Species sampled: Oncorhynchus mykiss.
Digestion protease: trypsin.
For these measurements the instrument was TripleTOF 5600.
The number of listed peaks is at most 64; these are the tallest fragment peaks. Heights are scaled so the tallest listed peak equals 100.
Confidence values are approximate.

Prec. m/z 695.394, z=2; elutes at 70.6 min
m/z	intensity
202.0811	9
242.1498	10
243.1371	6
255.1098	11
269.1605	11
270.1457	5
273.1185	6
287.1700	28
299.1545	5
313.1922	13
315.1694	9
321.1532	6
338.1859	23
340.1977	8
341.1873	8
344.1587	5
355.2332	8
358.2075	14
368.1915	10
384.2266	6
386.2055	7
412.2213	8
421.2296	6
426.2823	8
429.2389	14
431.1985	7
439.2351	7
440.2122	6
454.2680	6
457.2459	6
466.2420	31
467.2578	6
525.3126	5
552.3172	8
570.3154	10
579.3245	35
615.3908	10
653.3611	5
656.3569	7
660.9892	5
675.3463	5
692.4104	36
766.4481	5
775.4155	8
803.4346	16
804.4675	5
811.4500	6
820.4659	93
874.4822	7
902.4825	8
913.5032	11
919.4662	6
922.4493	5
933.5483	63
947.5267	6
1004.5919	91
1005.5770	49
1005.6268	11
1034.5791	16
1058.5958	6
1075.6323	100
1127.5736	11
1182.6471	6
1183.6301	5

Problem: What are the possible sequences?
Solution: GSGLAALQLIQYR (99%)

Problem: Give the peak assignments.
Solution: {"202.0811": "b3", "242.1498": "int. LQ", "287.1700": "a4", "315.1694": "b4", "321.1532": "y2-NH3", "338.1859": "y2", "355.2332": "int. LQL", "358.2075": "a5", "368.1915": "b5-H2O", "384.2266": "int. AALQ", "386.2055": "b5", "439.2351": "b6-H2O", "457.2459": "b6", "466.2420": "y3", "552.3172": "b7-H2O", "570.3154": "b7", "579.3245": "y4", "692.4104": "y5", "803.4346": "y6-NH3", "820.4659": "y6", "933.5483": "y7", "1004.5919": "y8", "1034.5791": "b11-H2O", "1058.5958": "y9-NH3", "1075.6323": "y9"}

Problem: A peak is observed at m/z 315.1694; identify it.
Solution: It is b4 at m/z 315.1694: the first 4 residues (GSGL), charge 1+.

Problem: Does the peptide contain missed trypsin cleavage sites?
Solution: No.

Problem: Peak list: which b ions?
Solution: b3, b4, b5, b6 and b7.